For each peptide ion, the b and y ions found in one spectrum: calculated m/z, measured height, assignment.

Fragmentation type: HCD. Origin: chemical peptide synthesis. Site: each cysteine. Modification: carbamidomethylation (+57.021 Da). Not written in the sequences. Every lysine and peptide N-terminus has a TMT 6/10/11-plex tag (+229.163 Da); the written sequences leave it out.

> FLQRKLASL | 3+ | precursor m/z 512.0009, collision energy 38
132.102;41 (y1+)
219.134;78 (y2+)
290.171;10 (y3+)
377.239;63 (b1+)
387.745;27 (b4++)
458.811;10 (y6++)
490.323;100 (b2+)
522.840;24 (y7++)
566.374;10 (b5++)
579.382;54 (y8++)
618.381;29 (b3+)
658.434;12 (b7++)
760.513;22 (y5+)
774.482;12 (b4+)

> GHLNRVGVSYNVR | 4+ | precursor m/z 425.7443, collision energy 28
175.119;51 (y1+)
212.629;27 (b2++)
269.171;4 (b3++)
269.831;8 (b5+++)
274.187;26 (y2+)
276.150;10 (y4++)
287.192;13 (b1+)
319.666;4 (y5++)
321.861;39 (b7+++)
354.884;22 (b8+++)
369.201;3 (y6++)
383.895;40 (b9+++)
388.230;100 (y3+)
424.251;59 (b2+)
438.249;8 (b10+++)
471.928;5 (y12+++)
482.288;81 (b7++)
525.296;8 (y9++)
531.822;66 (b8++)
551.294;46 (y4+)
575.338;100 (b9++)
582.318;74 (y10++)
638.326;41 (y5+)
638.860;49 (y11++)
656.870;10 (b10++)
713.891;10 (b11++)

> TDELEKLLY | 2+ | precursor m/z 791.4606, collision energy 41
182.081;1 (y1+)
295.165;2 (y2+)
331.218;21 (b1+)
446.245;100 (b2+)
575.287;81 (b3+)
587.840;82 (b6++)
644.382;42 (b7++)
688.371;44 (b4+)
700.924;14 (b8++)
765.507;25 (y4+)
817.414;69 (b5+)
894.550;9 (y5+)
1007.634;6 (y6+)
1136.676;8 (y7+)
1251.703;4 (y8+)

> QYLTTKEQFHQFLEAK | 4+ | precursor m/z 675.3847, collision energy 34
120.081;7 (F immonium)
358.229;5 (b1+)
376.276;24 (y1+)
447.313;44 (y2+)
482.787;2 (y6++)
521.292;5 (b2+)
551.316;7 (y7++)
576.355;62 (y3+)
578.991;36 (b10+++)
597.368;7 (b6++)
621.689;100 (y11+++)
634.376;4 (b3+)
661.890;16 (b7++)
670.700;53 (b12+++)
689.440;49 (y4+)
708.395;16 (b13+++)
725.919;36 (b8++)
735.424;2 (b4+)
751.409;13 (b14+++)
775.088;4 (b15+++)
799.453;53 (b9++)
836.508;40 (y5+)
867.983;29 (b10++)
932.012;4 (b11++)
964.567;9 (y6+)

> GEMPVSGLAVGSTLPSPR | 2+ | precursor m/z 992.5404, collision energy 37
175.119;16 (y1+)
272.172;65 (y2+)
287.192;14 (b1+)
359.204;2 (y3+)
416.234;100 (b2+)
456.257;20 (y4+)
457.259;3 (y9++)
547.275;63 (b3+)
569.341;6 (y5+)
644.328;11 (b4+)
670.388;2 (y6+)
743.396;18 (b5+)
757.420;3 (y7+)
814.442;11 (y8+)
830.428;8 (b6+)
887.449;19 (b7+)
913.510;9 (y9+)
984.547;11 (y10+)
1000.534;11 (b8+)
1071.571;10 (b9+)
1097.631;3 (y11+)
1154.653;10 (y12+)
1170.639;6 (b10+)
1227.661;3 (b11+)
1241.685;16 (y13+)
1340.753;4 (y14+)
1437.806;28 (y15+)
1568.846;8 (y16+)

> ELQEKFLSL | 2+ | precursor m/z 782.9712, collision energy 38
132.102;1 (y1+)
219.134;4 (y2+)
332.218;2 (y3+)
359.213;74 (b1+)
472.297;29 (b2+)
543.832;66 (b5++)
600.355;31 (b3+)
603.868;22 (y8++)
617.366;100 (b6++)
673.908;75 (b7++)
717.424;39 (b8++)
729.398;33 (b4+)
836.544;19 (y5+)
965.587;11 (y6+)
1086.656;2 (b5+)
1093.646;14 (y7+)
1206.729;16 (y8+)
1233.724;2 (b6+)

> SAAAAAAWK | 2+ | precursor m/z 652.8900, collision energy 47
317.202;66 (b1+)
376.276;100 (y1+)
388.239;53 (b2+)
459.276;66 (b3+)
530.314;70 (b4+)
562.355;22 (y2+)
601.351;73 (b5+)
633.392;16 (y3+)
672.388;41 (b6+)
704.429;16 (y4+)
743.425;16 (b7+)

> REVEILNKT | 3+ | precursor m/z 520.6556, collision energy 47
120.066;3 (y1+)
193.639;14 (b1++)
258.161;29 (b2++)
307.695;12 (b3++)
372.216;100 (b4++)
386.271;18 (b1+)
428.758;12 (b5++)
477.323;25 (y2+)
485.300;6 (b6++)
515.314;10 (b2+)
542.322;6 (b7++)
591.366;35 (y3+)
614.382;11 (b3+)
704.450;16 (y4+)
743.425;67 (b4+)
817.534;3 (y5+)
856.509;13 (b5+)
946.577;1 (y6+)
969.593;4 (b6+)
1083.636;8 (b7+)

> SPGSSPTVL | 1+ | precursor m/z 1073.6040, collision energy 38
231.170;8 (y2+)
317.202;100 (b1+)
332.218;2 (y3+)
414.255;2 (b2+)
429.271;19 (y4+)
471.276;22 (b3+)
516.303;1 (y5+)
558.308;55 (b4+)
645.341;44 (b5+)
742.393;2 (b6+)
757.409;19 (y8+)
843.441;18 (b7+)
942.509;8 (b8+)

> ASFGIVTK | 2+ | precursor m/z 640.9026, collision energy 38
301.207;93 (b1+)
376.276;100 (y1+)
388.239;95 (b2+)
477.323;99 (y2+)
535.308;47 (b3+)
576.392;75 (y3+)
592.329;74 (b4+)
689.476;13 (y4+)
705.413;80 (b5+)
746.497;43 (y5+)
804.482;46 (b6+)
893.566;20 (y6+)
905.529;16 (b7+)
980.598;32 (y7+)

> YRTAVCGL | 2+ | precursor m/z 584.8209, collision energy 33
132.102;25 (y1+)
189.123;54 (y2+)
349.154;100 (y3+)
361.213;29 (b4++)
393.234;5 (b1+)
410.748;39 (b5++)
448.222;4 (y4+)
490.763;79 (b6++)
519.274;70 (b7++)
549.335;7 (b2+)
650.382;5 (b3+)
721.419;14 (b4+)
776.408;5 (y7+)
820.488;27 (b5+)
980.518;5 (b6+)
1037.540;7 (b7+)

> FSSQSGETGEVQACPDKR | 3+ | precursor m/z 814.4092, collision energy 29
175.119;9 (y1+)
266.692;100 (y2++)
372.732;5 (y4++)
377.239;16 (b1+)
452.747;3 (y5++)
464.271;8 (b2+)
488.266;5 (y6++)
532.377;26 (y2+)
551.303;7 (b3+)
552.295;7 (y7++)
601.829;20 (y8++)
647.404;2 (y3+)
666.351;2 (y9++)
679.361;14 (b4+)
694.861;5 (y10++)
744.457;12 (y4+)
745.385;10 (y11++)
766.393;9 (b5+)
809.906;2 (y12++)
823.415;7 (b6+)
838.417;5 (y13++)
881.933;11 (y14++)
904.487;10 (y5+)
945.962;4 (y15++)
952.457;23 (b7+)
975.524;14 (y6+)
989.479;7 (y16++)
1032.995;18 (y17++)
1053.505;8 (b8+)
1103.583;12 (y7+)
1110.526;6 (b9+)
1134.054;13 (b17++)
1202.651;5 (y8+)
1239.569;25 (b10+)
1338.637;8 (b11+)
1388.715;3 (y10+)
1466.696;4 (b12+)
1489.763;2 (y11+)
1537.733;3 (b13+)
1697.764;2 (b14+)
1762.859;1 (y14+)
1909.844;10 (b16+)

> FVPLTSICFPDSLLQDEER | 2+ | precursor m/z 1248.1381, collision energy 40
175.119;12 (y1+)
304.162;11 (y2+)
377.239;100 (b1+)
433.204;20 (y3+)
476.307;53 (b2+)
548.231;4 (y4+)
573.360;3 (b3+)
676.290;3 (y5+)
686.444;7 (b4+)
787.492;6 (b5+)
789.374;4 (y6+)
874.524;6 (b6+)
902.458;3 (y7+)
987.608;3 (b7+)
989.490;44 (y8+)
1104.517;2 (y9+)
1147.638;4 (b8+)
1201.570;14 (y10+)
1294.707;2 (b9+)
1348.638;6 (y11+)
1508.669;8 (y12+)
1621.753;3 (y13+)
1708.785;4 (y14+)
1809.832;3 (y15+)
1922.916;2 (y16+)